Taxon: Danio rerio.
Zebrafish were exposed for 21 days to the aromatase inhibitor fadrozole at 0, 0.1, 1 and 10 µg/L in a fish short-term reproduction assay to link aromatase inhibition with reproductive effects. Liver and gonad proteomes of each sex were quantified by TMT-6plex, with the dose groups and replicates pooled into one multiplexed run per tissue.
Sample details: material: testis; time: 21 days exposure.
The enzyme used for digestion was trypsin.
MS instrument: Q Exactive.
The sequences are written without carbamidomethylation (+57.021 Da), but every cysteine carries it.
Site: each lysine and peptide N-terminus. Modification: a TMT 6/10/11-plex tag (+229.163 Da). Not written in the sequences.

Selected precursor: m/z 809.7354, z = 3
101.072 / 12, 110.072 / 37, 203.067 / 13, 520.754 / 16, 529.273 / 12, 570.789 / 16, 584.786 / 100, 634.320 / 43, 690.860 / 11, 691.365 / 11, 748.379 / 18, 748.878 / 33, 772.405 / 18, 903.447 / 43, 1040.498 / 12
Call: EENLGMHQVLDQTLQELNS (prob. 90%)
Modifications: only the fixed ones
Elemental formula: C99[13C]4H168N27[15N]O37S
Monoisotopic mass: 2426.1950 Da
Matched intensity: 84%
Backbone bonds with an ion: 7 of 18
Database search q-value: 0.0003
Protein match: Tropomyosin 4a (tpm4a, F1R412)
Residues: 265-283
Protein's organism: Danio rerio
Precursor neutral mass: 2426.184 Da
Termini: one end was not made by the enzyme
Order taken from the database: E1-G5, Q12-S19
Fragment annotation:
* 101.072 = imm. Q
* 110.072 = imm. H
* 203.067 = y2-NH3
* 520.754 = b7(2+)
* 584.786 = b8(2+)
* 634.320 = b9(2+)
* 690.860 = b10(2+)
* 691.365 = b10(2+)+i
* 748.379 = b11(2+)
* 772.405 = b5
* 903.447 = b6
* 1040.498 = b7